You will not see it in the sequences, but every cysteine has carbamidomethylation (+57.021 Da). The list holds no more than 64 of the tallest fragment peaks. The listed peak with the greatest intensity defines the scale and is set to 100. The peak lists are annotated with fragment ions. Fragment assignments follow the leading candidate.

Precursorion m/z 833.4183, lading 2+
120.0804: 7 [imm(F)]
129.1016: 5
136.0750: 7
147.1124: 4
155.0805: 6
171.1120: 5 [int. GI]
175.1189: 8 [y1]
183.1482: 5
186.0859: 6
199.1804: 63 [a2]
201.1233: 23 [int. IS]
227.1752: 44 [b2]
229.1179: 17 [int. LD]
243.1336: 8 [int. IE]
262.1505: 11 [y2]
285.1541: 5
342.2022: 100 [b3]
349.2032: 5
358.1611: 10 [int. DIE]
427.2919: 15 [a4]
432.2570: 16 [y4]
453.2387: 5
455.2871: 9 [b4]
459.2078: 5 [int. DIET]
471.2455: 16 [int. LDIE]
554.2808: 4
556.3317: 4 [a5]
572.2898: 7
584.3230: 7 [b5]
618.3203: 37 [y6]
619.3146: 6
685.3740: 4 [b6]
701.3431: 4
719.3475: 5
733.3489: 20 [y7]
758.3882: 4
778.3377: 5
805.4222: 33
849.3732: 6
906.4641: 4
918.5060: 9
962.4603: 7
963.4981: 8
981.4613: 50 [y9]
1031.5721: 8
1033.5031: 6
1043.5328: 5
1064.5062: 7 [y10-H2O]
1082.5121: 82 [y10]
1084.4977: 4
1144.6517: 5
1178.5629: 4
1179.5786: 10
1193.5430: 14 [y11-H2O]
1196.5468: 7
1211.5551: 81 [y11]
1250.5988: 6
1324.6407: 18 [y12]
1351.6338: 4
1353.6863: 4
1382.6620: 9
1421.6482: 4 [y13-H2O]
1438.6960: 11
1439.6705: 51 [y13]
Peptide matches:
1) LLDIETFTDGEGISR | confident
Modified residues: none
Chemical formula: C72H116N18O27
Calculated monoisotopic mass: 1664.8257 Da
Precursor error: -2.2 ppm
Share of listed intensity explained: 76%
Order not shown by the fragments: F7-T8, G10-E11, G12-I13

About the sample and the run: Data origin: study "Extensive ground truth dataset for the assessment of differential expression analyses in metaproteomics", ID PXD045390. The digesting enzyme was trypsin. The spectra come from Orbitrap Exploris 480, and fragmentation was by HCD.